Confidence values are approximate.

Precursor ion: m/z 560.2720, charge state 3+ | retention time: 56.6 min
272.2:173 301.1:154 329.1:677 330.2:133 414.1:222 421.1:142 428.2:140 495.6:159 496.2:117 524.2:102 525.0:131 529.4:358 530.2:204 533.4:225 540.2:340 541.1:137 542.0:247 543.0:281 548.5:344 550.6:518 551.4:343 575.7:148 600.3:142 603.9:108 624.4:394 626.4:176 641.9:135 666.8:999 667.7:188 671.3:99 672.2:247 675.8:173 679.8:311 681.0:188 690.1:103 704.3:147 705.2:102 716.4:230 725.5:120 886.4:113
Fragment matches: 272.2 -> y2 +PR, 329.1 -> y3 +G, 428.2 -> y4 +V, 529.4 -> y5 +T, 600.3 -> y6 +A, 671.3 -> y7 +A, 690.1 -> y13^2, 725.5 -> y14^2 +A, 301.1 -> b3 +NDA, 540.2 -> b10^2, 626.4 -> b12^2 +AT, 675.8 -> b13^2 +V, 704.3 -> b14^2 +G, 666.8 -> b13-18^2, 414.1 -> b4 or b8-18^2, 575.7 -> y11^2 or b11^2
Ranked matches:
- NDAIDQTSYAATVGPR	0.99
PTMs: none
Chemical formula: C70H111N21O27
Matched intensity: 45%
Bonds covered: 8 of 15
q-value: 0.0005
Order not fixed by the main ion series: N1-D2, I4-Y9, P15-R16

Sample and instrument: Derived from Pieris rapae rapae. The study characterizes the sperm proteome of the Cabbage White butterfly, comparing fertilizing eupyrene sperm with anucleate apyrene sperm. Sperm morphs were separated by panning from wild-caught adult males, pooled three males per biological replicate (six per morph), and analyzed label-free with technical replicates. Sample details: health: wild-caught adult male. Digestion protease: trypsin. Fragmentation: CID; instrument: Orbitrap Fusion Lumos. The fragment scans are low resolution (about ±0.5 m/z).